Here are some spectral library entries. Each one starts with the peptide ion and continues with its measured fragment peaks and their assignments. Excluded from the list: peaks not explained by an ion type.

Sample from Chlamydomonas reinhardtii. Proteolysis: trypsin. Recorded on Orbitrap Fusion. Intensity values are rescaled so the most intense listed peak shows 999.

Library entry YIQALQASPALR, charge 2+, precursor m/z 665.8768
136.076,432[imm Y] 175.119,305[y_1] 249.159,969[a_2] 405.213,564[b_3] 456.293,280[y_4] 476.251,547[b_4] 518.799,275[y_10-H2O^2] 543.324,427[y_5]
614.362,593[y_6] 742.421,999[y_7] 855.503,684[y_8] 926.543,760[y_9] 1054.599,449[y_10]
Probability correct: 99%